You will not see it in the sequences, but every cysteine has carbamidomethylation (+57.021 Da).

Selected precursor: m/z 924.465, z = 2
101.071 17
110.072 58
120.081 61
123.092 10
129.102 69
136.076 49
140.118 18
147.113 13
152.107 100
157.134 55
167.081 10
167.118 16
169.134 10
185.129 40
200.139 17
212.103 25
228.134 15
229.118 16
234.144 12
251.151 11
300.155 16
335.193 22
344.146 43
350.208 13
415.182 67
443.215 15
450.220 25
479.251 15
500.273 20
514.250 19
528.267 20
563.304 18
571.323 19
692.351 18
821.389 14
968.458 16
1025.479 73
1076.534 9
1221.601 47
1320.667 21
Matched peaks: 147.113: y1+ +K, 234.144: y2+ +S, 335.193: y3+ +T, 450.220: y4+ +D, 563.304: y5+ +L, 692.351: y6+ +E, 821.389: y7+ +E, 968.458: y8+ +F, 1025.479: y9+ +G, 1221.601: y10+ +K[Crotonyl], 1320.667: y11+ +V, 185.129: b2+ +AI, 300.155: b3+ +D, 415.182: b4+ +D, 528.267: b5+ +L, 129.102: y1-H2O+, 167.118: b2-H2O+, 157.134: a2+, 500.273: a5+, 229.118: internal-ID, 344.146: internal-IDD, 443.215: internal-DDLV, 120.081: F immonium
Sequence: AIDDLVK[Crotonyl]GFEELDTSK
Reliability: 0.99
Bonds covered: 14 of 15
Order taken from the database: A1-I2

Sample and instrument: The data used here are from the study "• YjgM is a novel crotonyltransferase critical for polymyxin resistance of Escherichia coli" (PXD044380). Species: Escherichia coli. Recorded for this sample: material: whole-cell protein; genotype: wild type; extract: crotonyl-lysine peptide enrichment. The proteins underwent trypsin digestion. Acquisition details: instrument Q Exactive, fragmentation HCD.